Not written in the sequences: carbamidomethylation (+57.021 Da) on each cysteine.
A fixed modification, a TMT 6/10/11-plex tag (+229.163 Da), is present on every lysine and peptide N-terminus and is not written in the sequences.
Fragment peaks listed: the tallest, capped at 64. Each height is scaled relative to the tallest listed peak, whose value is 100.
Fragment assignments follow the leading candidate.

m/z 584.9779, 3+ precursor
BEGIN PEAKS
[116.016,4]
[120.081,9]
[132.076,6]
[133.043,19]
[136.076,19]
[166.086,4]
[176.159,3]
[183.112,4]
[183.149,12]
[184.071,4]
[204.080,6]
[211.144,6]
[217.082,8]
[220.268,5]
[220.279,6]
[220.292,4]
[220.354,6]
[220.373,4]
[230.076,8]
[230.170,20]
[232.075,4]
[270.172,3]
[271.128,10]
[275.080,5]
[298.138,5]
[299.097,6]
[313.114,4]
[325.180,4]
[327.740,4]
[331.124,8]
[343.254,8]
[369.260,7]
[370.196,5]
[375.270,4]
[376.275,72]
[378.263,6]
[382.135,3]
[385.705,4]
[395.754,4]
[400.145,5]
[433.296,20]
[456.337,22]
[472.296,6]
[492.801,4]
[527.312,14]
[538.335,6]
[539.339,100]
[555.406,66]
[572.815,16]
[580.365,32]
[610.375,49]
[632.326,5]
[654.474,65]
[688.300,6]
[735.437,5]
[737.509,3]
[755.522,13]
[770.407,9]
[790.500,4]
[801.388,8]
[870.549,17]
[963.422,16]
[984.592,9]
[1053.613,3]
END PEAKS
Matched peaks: 376.275 -> y1 +K, 433.296 -> y2 +G, 580.365 -> y3 +F, 790.500 -> y5 +PL, 395.754 -> y5²⁺, 343.254 -> b1 +L, 472.296 -> b2 +E, 632.326 -> b3 +C, 963.422 -> b6 +CGN, 120.081 -> imm(F), 133.043 -> imm(C(cam)), 230.170 -> intact tag
Rank 1: LECCGNPLFGK
Certainty: very high, 99%
PTMs: only the fixed ones
Explained intensity: 26%
Backbone bonds with an ion: 7 of 10
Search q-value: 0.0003

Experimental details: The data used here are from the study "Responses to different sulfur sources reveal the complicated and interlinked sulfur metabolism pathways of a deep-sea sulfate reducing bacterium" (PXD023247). Sample from Oceanidesulfovibrio marinus. For digestion, trypsin was used. Tandem mass spectra were obtained on Q Exactive Plus by means of HCD fragmentation.